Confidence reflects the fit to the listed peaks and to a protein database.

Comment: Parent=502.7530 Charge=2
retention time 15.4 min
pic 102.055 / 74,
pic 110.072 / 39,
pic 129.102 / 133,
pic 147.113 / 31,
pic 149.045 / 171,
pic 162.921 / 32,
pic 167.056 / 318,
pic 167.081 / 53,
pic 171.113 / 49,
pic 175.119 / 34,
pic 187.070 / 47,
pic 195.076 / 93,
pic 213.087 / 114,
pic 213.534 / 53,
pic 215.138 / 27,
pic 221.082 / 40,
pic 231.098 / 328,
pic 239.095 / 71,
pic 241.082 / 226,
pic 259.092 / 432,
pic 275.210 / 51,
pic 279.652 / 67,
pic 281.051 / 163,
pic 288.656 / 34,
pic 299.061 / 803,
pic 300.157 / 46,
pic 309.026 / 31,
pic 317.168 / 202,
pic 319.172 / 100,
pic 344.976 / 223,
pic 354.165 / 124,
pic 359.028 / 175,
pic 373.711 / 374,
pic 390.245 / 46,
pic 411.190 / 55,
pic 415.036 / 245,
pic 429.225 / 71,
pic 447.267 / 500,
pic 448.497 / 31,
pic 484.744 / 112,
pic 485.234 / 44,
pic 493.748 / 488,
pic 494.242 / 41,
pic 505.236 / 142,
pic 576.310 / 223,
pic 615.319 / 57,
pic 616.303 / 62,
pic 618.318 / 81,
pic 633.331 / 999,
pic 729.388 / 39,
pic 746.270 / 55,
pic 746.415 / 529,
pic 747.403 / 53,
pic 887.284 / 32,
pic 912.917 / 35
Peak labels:
ion	m/z
y1 +K	147.113
y3 +SR	390.245
y4 +G	447.267
y5 +E	576.310
y5²⁺	288.656
y6 +G	633.331
y6²⁺	317.168
y7 +L	746.415
y7²⁺	373.711
b2 +EE	259.092
y1-H2O	129.102
y5-H2O²⁺	279.652
y6-H2O	615.319
y6-NH3	616.303
y7-NH3	729.388
y8-H2O²⁺	429.225
b2-H2O	241.082
b3-H2O	354.165
b4-H2O	411.190
a1	102.055
a2	231.098
parent-H2O²⁺	493.748
parent-NH3²⁺	494.242
internal LG	171.113
internal GE	187.070
internal ELG	300.157
Suggested sequence: EELGEGSRK
Conf.: 99%
Other possibilities: none in contention
Calculated mass: 1003.4934 Da
Matched intensity: 61%
Bonds covered: 6 of 8
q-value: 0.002
Organism: Mus musculus
Residues the ladder does not order: S7-R8

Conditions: The sample analysed here came from Mus musculus. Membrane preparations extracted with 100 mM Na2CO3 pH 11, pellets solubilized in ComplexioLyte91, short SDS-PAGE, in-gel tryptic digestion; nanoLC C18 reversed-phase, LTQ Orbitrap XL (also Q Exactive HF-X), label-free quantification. Recorded for this sample: genotype: wild type; material: skeletal muscle; extract: integral membrane fraction (carbonate-extracted); time: adult. enzyme=trypsin.